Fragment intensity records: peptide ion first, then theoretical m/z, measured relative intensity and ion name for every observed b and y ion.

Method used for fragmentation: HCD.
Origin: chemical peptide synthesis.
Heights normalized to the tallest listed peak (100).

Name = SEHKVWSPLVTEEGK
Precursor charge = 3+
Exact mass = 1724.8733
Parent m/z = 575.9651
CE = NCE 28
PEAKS
• 147.113,"3" <y1>
• 204.134,"22" <y2>
• 217.082,"11" <b2>
• 282.137,"2" <y5 2+>
• 331.671,"3" <y6 2+>
• 333.177,"13" <y3>
• 354.141,"10" <b3>
• 384.195,"6" <b6 2+>
• 427.711,"28" <b7 2+>
• 436.740,"95" <y8 2+>
• 462.219,"14" <y4>
• 476.238,"35" <b8 2+>
• 480.256,"11" <y9 2+>
• 482.236,"8" <b4>
• 532.780,"33" <b9 2+>
• 563.267,"77" <y5>
• 581.304,"17" <b5>
• 582.314,"19" <b10 2+>
• 632.838,"1" <b11 2+>
• 662.336,"100" <y6>
• 686.877,"5" <y12 2+>
• 697.359,"2" <b12 2+>
• 755.407,"17" <y13 2+>
• 761.880,"5" <b13 2+>
• 767.383,"11" <b6>
• 775.420,"32" <y7>
• 854.416,"34" <b7>
• 872.472,"55" <y8>
• 959.504,"8" <y9>
• 1064.552,"6" <b9>
• 1145.584,"3" <y10>
• 1244.652,"1" <y11>

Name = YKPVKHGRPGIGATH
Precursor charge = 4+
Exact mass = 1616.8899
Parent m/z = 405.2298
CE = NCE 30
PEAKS
• 156.077,"48" <y1>
• 257.124,"7" <y2>
• 292.166,"8" <b2>
• 326.674,"1" <y7 2+>
• 334.846,"25" <y10 3+>
• 377.544,"10" <y11 3+>
• 385.183,"4" <y4>
• 405.735,"5" <b7 2+>
• 410.567,"7" <y12 3+>
• 433.236,"27" <y9 2+>
• 442.918,"100" <y13 3+>
• 485.616,"17" <y14 3+>
• 488.287,"4" <b4>
• 501.765,"70" <y10 2+>
• 565.812,"37" <y11 2+>
• 615.347,"13" <y12 2+>
• 645.875,"1" <b12 2+>
• 652.341,"5" <y7>
• 663.873,"6" <y13 2+>
• 681.394,"1" <b13 2+>
• 865.464,"7" <y9>
• 1002.523,"2" <y10>

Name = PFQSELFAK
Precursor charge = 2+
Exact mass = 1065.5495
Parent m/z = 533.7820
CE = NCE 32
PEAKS
• 147.113,"38" <y1>
• 218.150,"38" <y2>
• 245.128,"88" <b2>
• 365.218,"42" <y3>
• 373.187,"39" <b3>
• 411.721,"2" <y7 2+>
• 460.219,"5" <b4>
• 478.302,"28" <y4>
• 485.256,"7" <y8 2+>
• 589.262,"13" <b5>
• 607.345,"13" <y5>
• 694.377,"78" <y6>
• 702.346,"16" <b6>
• 822.436,"100" <y7>
• 849.414,"4" <b7>
• 920.451,"1" <b8>
• 969.504,"98" <y8>

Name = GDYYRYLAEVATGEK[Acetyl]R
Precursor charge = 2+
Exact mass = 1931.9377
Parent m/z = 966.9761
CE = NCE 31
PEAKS
• 175.119,"17" <y1>
• 336.119,"7" <b3>
• 345.224,"30" <y2>
• 531.289,"3" <y4>
• 632.336,"2" <y5>
• 655.283,"6" <b5>
• 703.373,"8" <y6>
• 717.889,"2" <y12 2+>
• 799.420,"5" <y13 2+>
• 802.442,"15" <y7>
• 880.952,"100" <y14 2+>
• 931.484,"9" <y8>
• 1002.521,"18" <y9>
• 1115.605,"11" <y10>
• 1131.510,"9" <b9>
• 1230.579,"5" <b10>
• 1278.669,"15" <y11>
• 1301.616,"6" <b11>
• 1402.664,"2" <b12>
• 1588.728,"10" <b14>

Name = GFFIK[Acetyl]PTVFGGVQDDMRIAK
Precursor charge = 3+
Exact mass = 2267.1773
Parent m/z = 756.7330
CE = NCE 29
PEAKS
• 147.113,"5" <y1>
• 205.097,"8" <b2>
• 218.150,"2" <y2>
• 318.181,"1" <b5 2+>
• 352.166,"24" <b3>
• 465.250,"7" <b4>
• 487.335,"1" <y4>
• 618.376,"7" <y5>
• 635.355,"2" <b5>
• 668.838,"9" <y12 2+>
• 718.372,"8" <y13 2+>
• 733.403,"4" <y6>
• 768.896,"6" <y14 2+>
• 817.422,"100" <y15 2+>
• 848.429,"4" <y7>
• 902.475,"32" <y16 2+>
• 959.017,"6" <y17 2+>
• 976.488,"6" <y8>
• 1032.551,"2" <y18 2+>
• 1132.578,"4" <y10>
• 1189.599,"11" <y11>
• 1336.668,"10" <y12>
• 1435.736,"2" <y13>
• 1633.837,"5" <y15>

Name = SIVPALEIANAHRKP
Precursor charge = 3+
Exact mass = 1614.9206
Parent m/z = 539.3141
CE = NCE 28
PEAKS
• 116.071,"1" <y1>
• 201.123,"34" <b2>
• 244.166,"1" <y2>
• 300.192,"8" <b3>
• 400.267,"1" <y3>
• 518.288,"2" <y9 2+>
• 537.326,"1" <y4>
• 574.830,"4" <y10 2+>
• 610.349,"8" <y11 2+>
• 658.875,"100" <y12 2+>
• 708.410,"35" <y13 2+>
• 722.406,"1" <y6>
• 793.443,"1" <y7>

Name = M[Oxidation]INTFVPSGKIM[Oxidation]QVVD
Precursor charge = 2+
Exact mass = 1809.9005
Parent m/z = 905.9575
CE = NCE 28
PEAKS
• 261.127,"20" <b2>
• 375.170,"19" <b3>
• 460.240,"1" <y4>
• 476.217,"16" <b4>
• 545.284,"2" <y10 2+>
• 607.276,"3" <y5>
• 623.286,"20" <b5>
• 676.341,"4" <b12 2+>
• 720.360,"1" <y6>
• 722.354,"28" <b6>
• 740.370,"6" <b13 2+>
• 789.905,"8" <b14 2+>
• 839.439,"3" <b15 2+>
• 905.476,"46" <y8>
• 992.508,"2" <y9>
• 1089.561,"100" <y10>
• 1091.555,"1" <b10>
• 1188.629,"21" <y11>
• 1204.639,"4" <b11>
• 1335.698,"7" <y12>
• 1351.675,"2" <b12>
• 1436.745,"4" <y13>
• 1550.788,"4" <y14>

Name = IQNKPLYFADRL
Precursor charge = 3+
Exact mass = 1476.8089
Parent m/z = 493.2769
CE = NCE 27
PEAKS
• 242.150,"28" <b2>
• 288.203,"11" <y2>
• 311.171,"13" <y5 2+>
• 347.716,"4" <b6 2+>
• 356.193,"3" <b3>
• 392.703,"7" <y6 2+>
• 403.230,"13" <y3>
• 429.248,"4" <b7 2+>
• 474.267,"61" <y4>
• 484.288,"3" <b4>
• 497.771,"15" <y8 2+>
• 561.819,"13" <y9 2+>
• 581.341,"3" <b5>
• 618.840,"68" <y10 2+>
• 621.336,"92" <y5>
• 673.864,"55" <b11 2+>
• 682.870,"64" <y11 2+>
• 694.425,"16" <b6>
• 784.399,"40" <y6>
• 857.488,"13" <b7>
• 897.483,"7" <y7>
• 994.536,"100" <y8>
• 1122.631,"3" <y9>

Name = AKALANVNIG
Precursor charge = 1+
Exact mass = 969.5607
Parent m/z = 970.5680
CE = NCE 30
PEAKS
• 200.139,"26" <b2>
• 271.176,"20" <b3>
• 384.261,"48" <b4>
• 455.298,"61" <b5>
• 569.341,"37" <b6>
• 668.409,"100" <b7>
• 782.452,"78" <b8>
• 895.536,"85" <b9>

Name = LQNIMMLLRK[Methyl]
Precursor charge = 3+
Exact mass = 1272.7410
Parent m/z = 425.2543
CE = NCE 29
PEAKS
• 161.128,"7" <y1>
• 242.150,"19" <b2>
• 272.202,"2" <y4 2+>
• 317.230,"5" <y2>
• 337.723,"8" <y5 2+>
• 356.193,"7" <b3>
• 403.243,"26" <y6 2+>
• 430.314,"11" <y3>
• 459.785,"19" <y7 2+>
• 516.806,"100" <y8 2+>
• 543.398,"17" <y4>
• 580.836,"62" <y9 2+>
• 674.438,"36" <y5>
• 805.479,"58" <y6>
• 918.563,"8" <y7>
• 1032.606,"2" <y8>

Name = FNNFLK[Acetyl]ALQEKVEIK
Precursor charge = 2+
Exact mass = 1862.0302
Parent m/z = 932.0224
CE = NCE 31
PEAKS
• 147.113,"15" <y1>
• 260.197,"39" <y2>
• 262.119,"76" <b2>
• 376.162,"62" <b3>
• 389.239,"10" <y3>
• 523.230,"13" <b4>
• 616.403,"14" <y5>
• 745.445,"11" <y6>
• 801.467,"17" <y13 2+>
• 873.504,"29" <y7>
• 986.588,"53" <y8>
• 1057.625,"100" <y9>
• 1227.731,"90" <y10>
• 1340.815,"49" <y11>
• 1487.883,"27" <y12>
• 1603.848,"11" <b13>

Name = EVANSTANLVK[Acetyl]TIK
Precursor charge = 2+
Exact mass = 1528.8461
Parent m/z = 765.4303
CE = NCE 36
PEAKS
• 147.113,"25" <y1>
• 229.118,"57" <b2>
• 260.197,"15" <y2>
• 300.155,"12" <b3>
• 361.245,"41" <y3>
• 414.198,"4" <b4>
• 501.230,"1" <b5>
• 531.350,"100" <y4>
• 630.419,"59" <y5>
• 651.375,"8" <y12 2+>
• 743.503,"29" <y6>
• 857.545,"50" <y7>
• 928.583,"46" <y8>
• 1029.630,"29" <y9>
• 1116.662,"28" <y10>
• 1230.705,"13" <y11>
• 1301.742,"14" <y12>

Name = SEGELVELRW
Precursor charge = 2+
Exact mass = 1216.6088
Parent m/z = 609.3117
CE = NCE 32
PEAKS
• 205.097,"4" <y1>
• 217.082,"52" <b2>
• 274.103,"25" <b3>
• 361.198,"11" <y2>
• 403.146,"18" <b4>
• 474.282,"33" <y3>
• 516.230,"5" <b5>
• 603.325,"65" <y4>
• 615.298,"1" <b6>
• 702.393,"79" <y5>
• 815.477,"74" <y6>
• 944.520,"13" <y7>
• 1001.541,"100" <y8>
• 1013.526,"4" <b9>
• 1130.584,"1" <y9>

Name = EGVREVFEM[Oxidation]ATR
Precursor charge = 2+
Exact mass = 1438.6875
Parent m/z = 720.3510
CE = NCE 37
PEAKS
• 175.119,"100" <y1>
• 187.071,"25" <b2>
• 276.167,"17" <y2>
• 347.204,"25" <y3>
• 442.241,"25" <b4>
• 494.239,"8" <y4>
• 571.283,"8" <b5>
• 655.830,"17" <y11 2+>
• 670.352,"25" <b6>
• 770.350,"8" <y6>
• 817.420,"33" <b7>
• 946.463,"67" <b8>